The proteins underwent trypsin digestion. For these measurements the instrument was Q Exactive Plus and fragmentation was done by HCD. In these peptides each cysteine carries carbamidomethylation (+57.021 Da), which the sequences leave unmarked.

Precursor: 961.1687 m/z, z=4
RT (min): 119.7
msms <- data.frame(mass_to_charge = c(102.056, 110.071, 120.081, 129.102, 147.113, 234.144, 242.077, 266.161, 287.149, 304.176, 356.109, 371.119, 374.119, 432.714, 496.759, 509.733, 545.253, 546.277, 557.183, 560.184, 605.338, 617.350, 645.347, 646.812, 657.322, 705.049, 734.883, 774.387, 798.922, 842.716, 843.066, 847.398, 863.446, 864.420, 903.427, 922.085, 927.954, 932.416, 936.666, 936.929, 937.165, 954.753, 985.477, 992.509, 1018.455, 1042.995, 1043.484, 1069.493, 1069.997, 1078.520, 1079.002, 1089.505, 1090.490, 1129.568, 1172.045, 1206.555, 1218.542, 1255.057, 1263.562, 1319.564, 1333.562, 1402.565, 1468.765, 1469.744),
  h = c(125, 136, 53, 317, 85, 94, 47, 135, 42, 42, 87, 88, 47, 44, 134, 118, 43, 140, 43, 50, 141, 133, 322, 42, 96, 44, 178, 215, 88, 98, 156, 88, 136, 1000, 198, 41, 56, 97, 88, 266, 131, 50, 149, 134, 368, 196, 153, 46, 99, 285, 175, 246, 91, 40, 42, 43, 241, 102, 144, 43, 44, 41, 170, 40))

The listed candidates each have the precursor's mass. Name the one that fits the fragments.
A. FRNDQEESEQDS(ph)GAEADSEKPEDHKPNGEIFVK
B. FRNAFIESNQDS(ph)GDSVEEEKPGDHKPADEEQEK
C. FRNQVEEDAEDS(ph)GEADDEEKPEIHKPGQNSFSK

C
b and y ions matched in the spectrum: 2 for A, 2 for B and 28 for C.

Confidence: near certain, 99%
Peaks accounted for: y8 864.420; b8 1018.455; b5 645.347; y1-H2O 129.102; y19++ 1078.520; b9 1089.505; b10 1218.542; b6 774.387; b7 903.427; y18++ 1042.995; y13++ 734.883; y13 1468.765; y17++ 985.477; y23-H3PO4++ 1263.562; internal PEIHK 605.338; b4 546.277; y15++ 863.446; imm. H 110.071; internal HK 266.161; y9++ 496.759; y9 992.509; a5 617.350; imm. E 102.056; b8++ 509.733; y22++ 1255.057; y19-NH3++ 1069.997; y17+++ 657.322; y2 234.144; y8-NH3 847.398; y14++ 798.922; p-H3PO4++++ 936.666; internal EED-H2O 356.109; y1 147.113; y16++ 927.954; imm. F 120.081; internal EED 374.119; y19-H2O++ 1069.493; b11 1333.562; y8++ 432.714; b9++ 545.253; b2 304.176; b2-NH3 287.149; b12-H3PO4 1402.565; y10 1129.568